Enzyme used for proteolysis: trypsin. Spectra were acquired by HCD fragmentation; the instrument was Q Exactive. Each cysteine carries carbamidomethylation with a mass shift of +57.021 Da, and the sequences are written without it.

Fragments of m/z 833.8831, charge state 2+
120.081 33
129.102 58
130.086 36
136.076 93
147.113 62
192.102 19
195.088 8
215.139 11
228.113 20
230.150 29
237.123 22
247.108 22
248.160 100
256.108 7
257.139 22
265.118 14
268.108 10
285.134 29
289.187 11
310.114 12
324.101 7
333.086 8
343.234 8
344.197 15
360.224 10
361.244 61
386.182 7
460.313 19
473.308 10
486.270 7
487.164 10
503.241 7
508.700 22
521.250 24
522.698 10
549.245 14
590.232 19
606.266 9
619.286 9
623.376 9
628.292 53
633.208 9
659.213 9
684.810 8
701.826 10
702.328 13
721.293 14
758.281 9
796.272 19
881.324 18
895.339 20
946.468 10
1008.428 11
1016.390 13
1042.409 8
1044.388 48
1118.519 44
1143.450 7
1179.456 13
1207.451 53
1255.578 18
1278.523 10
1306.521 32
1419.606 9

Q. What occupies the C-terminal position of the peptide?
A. Lysine, symbol K.

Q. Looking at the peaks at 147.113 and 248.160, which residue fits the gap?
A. Gap of 101.047 observed, consistent with residue mass 101.048 for threonine (T).

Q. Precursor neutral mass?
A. 1665.752 Da, found by subtracting 1.00728 from the m/z and multiplying the difference by 2.

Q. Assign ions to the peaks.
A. y1 +K (147.11) | y2 +T (248.16) | y3 +L (361.24) | y4 +V (460.31) | y5 +Y (623.38) | y7 +CY (946.47) | y9 +GD (1118.52) | y10 +H (1255.58) | y10^2 (628.29) | y11^2 +F (701.83) | b2 +YT (265.12) | b4 +FH (549.25) | b5 +G (606.27) | b6 +D (721.29) | b7 +C (881.32) | b8 +Y (1044.39) | b8^2 (522.70) | b9 +Y (1207.45) | b10 +V (1306.52) | b11 +L (1419.61) | y1-18 (129.10) | y1-17 (130.09) | y2-18 (230.15) | y3-18 (343.23) | y10-18^2 (619.29) | b2-18 (247.11) | a2 (237.12) | a4 (521.25) | a8 (1016.39) | a9 (1179.46) | a10 (1278.52) | int HG (195.09) | int LT (215.14) | int FH-28 (257.14) | int FH (285.13) | int HGD (310.11) | int CY (324.10) | int GDC (333.09) | int TFH (386.18) | int CYY (487.16) | immonium F (120.08) | immonium Y (136.08) | y11^2 M+1 (702.33)

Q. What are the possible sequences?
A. YTFHGDCYYVLTK - 0.99

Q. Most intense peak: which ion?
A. The ion observed at m/z 248.160 is y2. It represents the last 2 residues (TK), charge 1+.